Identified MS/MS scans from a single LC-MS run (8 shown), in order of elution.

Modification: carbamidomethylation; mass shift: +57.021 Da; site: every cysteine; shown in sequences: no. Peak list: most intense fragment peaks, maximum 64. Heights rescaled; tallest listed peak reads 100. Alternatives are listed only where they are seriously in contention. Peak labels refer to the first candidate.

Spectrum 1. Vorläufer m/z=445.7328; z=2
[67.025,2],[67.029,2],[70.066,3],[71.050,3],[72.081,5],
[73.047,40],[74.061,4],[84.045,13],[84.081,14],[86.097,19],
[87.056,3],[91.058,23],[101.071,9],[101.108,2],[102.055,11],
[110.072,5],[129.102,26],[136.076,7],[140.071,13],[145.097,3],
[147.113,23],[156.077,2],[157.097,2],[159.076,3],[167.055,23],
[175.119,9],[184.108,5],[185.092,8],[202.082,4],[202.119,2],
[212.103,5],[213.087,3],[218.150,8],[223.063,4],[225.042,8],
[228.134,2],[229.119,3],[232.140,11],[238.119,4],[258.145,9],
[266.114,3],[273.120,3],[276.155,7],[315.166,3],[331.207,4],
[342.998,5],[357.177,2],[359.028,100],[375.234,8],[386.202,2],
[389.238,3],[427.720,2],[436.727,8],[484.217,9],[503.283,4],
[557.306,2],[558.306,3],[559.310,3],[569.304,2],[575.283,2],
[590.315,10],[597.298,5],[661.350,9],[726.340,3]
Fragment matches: 147.113 y1+ +K; 276.155 y2+ +E; 389.238 y3+ +L; 503.283 y4+ +N; 590.315 y5+ +S; 661.350 y6+ +A; 129.102 y1-H2O+; 258.145 y2-H2O+; 212.103 b2-H2O+; 213.087 b2-NH3+; 484.217 b5-H2O+; 597.298 b6-H2O+; 726.340 b7-H2O+; 101.071 a1+; 202.119 a2+; 436.727 precursor-H2O++; 273.120 int. ASN; 315.166 int. SNL; 357.177 int. NLE; 386.202 int. ASNL; 74.061 Imm-T; 84.045 Imm-E-H2O; 84.081 Imm-K-NH3; 86.097 Imm-L/I; 87.056 Imm-N; 101.108 Imm-K; 102.055 Imm-E
Suggested sequence: QTASNLEK (99%)

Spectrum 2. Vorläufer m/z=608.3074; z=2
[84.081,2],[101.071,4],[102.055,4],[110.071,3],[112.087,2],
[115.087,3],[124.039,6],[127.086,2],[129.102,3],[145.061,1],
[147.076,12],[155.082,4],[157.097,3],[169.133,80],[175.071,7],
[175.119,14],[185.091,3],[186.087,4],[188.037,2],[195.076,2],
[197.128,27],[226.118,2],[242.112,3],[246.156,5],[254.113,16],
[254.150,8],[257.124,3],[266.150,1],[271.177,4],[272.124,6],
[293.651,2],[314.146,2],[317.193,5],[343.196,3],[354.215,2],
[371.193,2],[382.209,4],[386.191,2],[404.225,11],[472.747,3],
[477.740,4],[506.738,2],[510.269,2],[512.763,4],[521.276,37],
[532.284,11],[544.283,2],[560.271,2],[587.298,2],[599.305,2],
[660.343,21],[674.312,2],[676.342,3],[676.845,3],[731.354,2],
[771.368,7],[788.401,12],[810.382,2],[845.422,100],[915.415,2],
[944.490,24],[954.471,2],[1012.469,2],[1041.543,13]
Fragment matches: 175.119 y1+ +R; 246.156 y2+ +A; 317.193 y3+ +A; 404.225 y4+ +S; 532.284 y5+ +Q; 660.343 y6+ +Q; 788.401 y7+ +Q; 845.422 y8+ +G; 944.490 y9+ +V; 472.747 y9++; 1041.543 y10+ +P; 521.276 y10++; 175.071 b2+ +SS; 272.124 b3+ +P; 371.193 b4+ +V; 771.368 y7-NH3+; 386.191 y7-NH3++; 512.763 y10-NH3++; 254.113 b3-H2O+; 147.076 a2+; 343.196 a4+; 599.305 precursor-H2O++; 129.102 int. VG-CO; 157.097 int. VG; 169.133 int. PV-CO; 185.091 int. SP; 186.087 int. GQ; 197.128 int. PV; 254.150 int. PVG; 257.124 int. QQ; 314.146 int. GQQ; 382.209 int. PVGQ; 510.269 int. PVGQQ; 101.071 Imm-Q; 112.087 Imm-R-NH3
Suggested sequence: SSPVGQQQSAAR (99%)

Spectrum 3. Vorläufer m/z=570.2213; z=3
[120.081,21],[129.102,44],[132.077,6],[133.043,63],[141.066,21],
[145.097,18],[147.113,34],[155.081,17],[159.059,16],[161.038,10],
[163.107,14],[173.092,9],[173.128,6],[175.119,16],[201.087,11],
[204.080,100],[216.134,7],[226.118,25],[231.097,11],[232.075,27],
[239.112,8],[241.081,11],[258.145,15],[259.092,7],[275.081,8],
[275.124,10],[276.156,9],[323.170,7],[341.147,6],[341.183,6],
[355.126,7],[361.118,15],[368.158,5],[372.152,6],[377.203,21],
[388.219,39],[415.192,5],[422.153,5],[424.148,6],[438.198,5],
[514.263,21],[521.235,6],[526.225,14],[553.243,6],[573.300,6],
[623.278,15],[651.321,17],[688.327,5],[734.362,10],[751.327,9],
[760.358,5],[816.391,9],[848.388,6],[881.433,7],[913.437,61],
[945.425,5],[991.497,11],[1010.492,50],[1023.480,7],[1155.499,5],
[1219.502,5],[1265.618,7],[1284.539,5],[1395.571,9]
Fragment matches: 147.113 y1+ +K; 276.156 y2+ +E; 377.203 y3+ +T; 514.263 y4+ +H; 651.321 y5+ +H; 945.425 y7+ +FM(ox); 1219.502 y9+ +NC; 232.075 b2+ +CA; 361.118 b3+ +E; 129.102 y1-H2O+; 258.145 y2-H2O+; 734.362 y6-CH4SO+; 881.433 y7-CH4SO+; 1155.499 y9-CH4SO+; 1284.539 y10-CH4SO+; 133.043 a1+; 204.080 a2+; 368.158 int. HTE; 422.153 int. NCF; 120.081 Imm-F
Suggested sequence: CAEENCFM(ox)HHTEK (99%)

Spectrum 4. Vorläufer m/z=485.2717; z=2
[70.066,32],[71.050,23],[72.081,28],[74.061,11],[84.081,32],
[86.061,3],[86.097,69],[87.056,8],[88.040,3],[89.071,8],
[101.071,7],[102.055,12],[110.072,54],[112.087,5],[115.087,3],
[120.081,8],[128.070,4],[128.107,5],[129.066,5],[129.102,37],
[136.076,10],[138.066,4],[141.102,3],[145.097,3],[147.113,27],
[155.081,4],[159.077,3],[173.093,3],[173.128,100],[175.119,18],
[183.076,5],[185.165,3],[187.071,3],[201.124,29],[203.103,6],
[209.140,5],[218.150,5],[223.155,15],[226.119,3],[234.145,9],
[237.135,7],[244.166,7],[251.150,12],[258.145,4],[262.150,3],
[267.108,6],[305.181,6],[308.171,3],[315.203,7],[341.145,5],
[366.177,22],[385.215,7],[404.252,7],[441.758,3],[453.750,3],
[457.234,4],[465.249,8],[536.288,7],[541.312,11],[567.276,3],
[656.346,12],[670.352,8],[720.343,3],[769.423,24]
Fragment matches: 147.113 y1+ +K; 234.145 y2+ +S; 305.181 y3+ +A; 404.252 y4+ +V; 541.312 y5+ +H; 670.352 y6+ +E; 769.423 y7+ +V; 385.215 y7++; 441.758 y8++ +I; 201.124 b2+ +SI; 129.102 y1-H2O+; 262.150 y5-H2O++; 173.128 a2+; 159.077 int. AS; 209.140 int. HV-CO; 237.135 int. HV; 258.145 int. VAS; 267.108 int. EH; 308.171 int. HVA; 366.177 int. VEH; 465.249 int. VEHV; 72.081 Imm-V; 84.081 Imm-K-NH3; 86.097 Imm-L/I; 102.055 Imm-E; 110.072 Imm-H
Suggested sequence: SIVEHVASK (99%)

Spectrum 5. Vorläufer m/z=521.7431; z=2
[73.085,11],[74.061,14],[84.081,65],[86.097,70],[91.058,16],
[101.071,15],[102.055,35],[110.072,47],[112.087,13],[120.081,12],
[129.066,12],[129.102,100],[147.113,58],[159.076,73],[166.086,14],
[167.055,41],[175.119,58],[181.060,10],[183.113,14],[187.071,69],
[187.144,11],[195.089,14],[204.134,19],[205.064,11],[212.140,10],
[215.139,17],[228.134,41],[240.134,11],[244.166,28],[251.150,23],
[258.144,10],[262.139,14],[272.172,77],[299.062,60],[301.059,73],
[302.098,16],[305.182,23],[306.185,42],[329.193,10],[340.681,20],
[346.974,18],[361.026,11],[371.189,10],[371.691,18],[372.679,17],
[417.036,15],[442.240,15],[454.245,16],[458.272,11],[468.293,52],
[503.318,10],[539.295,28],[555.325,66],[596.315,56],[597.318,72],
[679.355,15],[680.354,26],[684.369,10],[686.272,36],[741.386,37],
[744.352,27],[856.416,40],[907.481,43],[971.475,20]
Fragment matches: 175.119 y1+ +R; 272.172 y2+ +P; 468.293 y4+ +PV; 555.325 y5+ +S; 684.369 y6+ +E; 741.386 y7+ +G; 856.416 y8+ +D; 187.071 b2+ +GE; 302.098 b3+ +D; 159.076 a2+; 102.055 Imm-E; 112.087 Imm-R-NH3
Suggested sequence: GEDGESPVPR (99%)

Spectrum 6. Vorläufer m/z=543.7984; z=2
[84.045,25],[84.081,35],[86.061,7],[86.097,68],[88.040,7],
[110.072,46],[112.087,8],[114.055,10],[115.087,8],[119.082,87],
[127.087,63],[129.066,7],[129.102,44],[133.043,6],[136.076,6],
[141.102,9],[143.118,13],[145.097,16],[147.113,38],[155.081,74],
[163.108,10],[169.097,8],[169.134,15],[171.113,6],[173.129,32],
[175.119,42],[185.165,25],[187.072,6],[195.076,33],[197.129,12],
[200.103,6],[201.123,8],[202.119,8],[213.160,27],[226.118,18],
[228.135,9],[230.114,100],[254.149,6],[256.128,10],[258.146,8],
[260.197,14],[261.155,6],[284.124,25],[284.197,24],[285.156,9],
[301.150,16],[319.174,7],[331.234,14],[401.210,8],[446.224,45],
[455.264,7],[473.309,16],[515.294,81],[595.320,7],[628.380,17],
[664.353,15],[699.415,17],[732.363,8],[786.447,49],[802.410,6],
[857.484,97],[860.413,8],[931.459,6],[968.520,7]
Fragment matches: 175.119 y1+ +R; 319.174 y3+ +GS; 515.294 y5+ +PV; 628.380 y6+ +I; 699.415 y7+ +A; 786.447 y8+ +S; 857.484 y9+ +A; 230.114 b2+ +TQ; 301.150 b3+ +A; 401.210 y4-NH3+; 968.520 y10-NH3+; 284.124 b3-NH3+; 202.119 a2+; 254.149 int. PVG; 84.045 Imm-Q-NH3; 86.097 Imm-L/I; 112.087 Imm-R-NH3
Suggested sequence: TQASAIPVGSR (99%)

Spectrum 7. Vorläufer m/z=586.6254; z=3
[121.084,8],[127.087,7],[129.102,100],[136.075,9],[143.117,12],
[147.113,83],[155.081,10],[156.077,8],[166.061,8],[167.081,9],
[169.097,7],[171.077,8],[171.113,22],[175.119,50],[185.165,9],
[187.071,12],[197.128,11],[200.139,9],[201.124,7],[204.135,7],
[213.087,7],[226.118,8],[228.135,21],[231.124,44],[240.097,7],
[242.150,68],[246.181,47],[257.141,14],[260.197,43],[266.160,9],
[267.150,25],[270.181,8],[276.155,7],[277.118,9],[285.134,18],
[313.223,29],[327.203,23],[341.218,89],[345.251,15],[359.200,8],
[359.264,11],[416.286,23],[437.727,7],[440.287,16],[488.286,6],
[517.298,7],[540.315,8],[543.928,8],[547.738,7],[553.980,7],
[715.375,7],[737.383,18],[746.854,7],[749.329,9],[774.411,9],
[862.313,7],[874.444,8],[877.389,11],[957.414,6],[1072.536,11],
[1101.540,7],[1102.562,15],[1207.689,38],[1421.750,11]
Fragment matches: 147.113 y1+ +K; 260.197 y2+ +L; 737.383 y6+; 874.444 y7+ +H; 437.727 y7++; 1072.536 y9+ +PT; 746.854 y13++; 543.928 y14+++ +H; 266.160 b2+ +KH; 129.102 y1-H2O+
Suggested sequence: KHFEGSPTHSNFELK (90%)

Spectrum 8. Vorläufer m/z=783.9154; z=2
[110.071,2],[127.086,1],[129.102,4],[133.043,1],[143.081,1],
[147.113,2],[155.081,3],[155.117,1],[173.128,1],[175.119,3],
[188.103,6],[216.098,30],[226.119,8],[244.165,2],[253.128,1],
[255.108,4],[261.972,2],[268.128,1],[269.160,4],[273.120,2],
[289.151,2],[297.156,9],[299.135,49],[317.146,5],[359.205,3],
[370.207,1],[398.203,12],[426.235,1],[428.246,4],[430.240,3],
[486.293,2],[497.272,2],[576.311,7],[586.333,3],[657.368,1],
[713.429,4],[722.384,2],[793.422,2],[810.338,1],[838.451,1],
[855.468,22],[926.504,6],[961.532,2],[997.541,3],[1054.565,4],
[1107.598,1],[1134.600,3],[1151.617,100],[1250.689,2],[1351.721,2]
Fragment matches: 175.119 y1+ +R; 359.205 y3+ +PS; 430.240 y4+ +A; 586.333 y6+ +GV; 657.368 y7+ +A; 855.468 y9+ +PT; 926.504 y10+ +A; 997.541 y11+ +A; 1054.565 y12+ +G; 1151.617 y13+ +P; 576.311 y13++; 1250.689 y14+ +V; 1351.721 y15+ +T; 216.098 b2+ +NT; 317.146 b3+ +T; 1134.600 y13-NH3+; 299.135 b3-H2O+; 398.203 b4-H2O+; 188.103 a2+; 289.151 a3+; 127.086 int. PG-CO; 143.081 int. AA; 155.081 int. PG; 226.119 int. PGA; 297.156 int. PGAA; 426.235 int. PTAGV; 497.272 int. PTAGVA
Suggested sequence: NTTVPGAAPTAGVAPSR (99%)

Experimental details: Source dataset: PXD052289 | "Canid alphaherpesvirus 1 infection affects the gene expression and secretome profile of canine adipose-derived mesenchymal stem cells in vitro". The sample was prepared from Canis lupus familiaris. Conditions of this sample: material: secretome (conditioned medium) of adipose-derived mesenchymal stem cells; medium: DMEM low glucose. Enzymatic digestion was performed using trypsin. Spectrometer: Q Exactive Plus.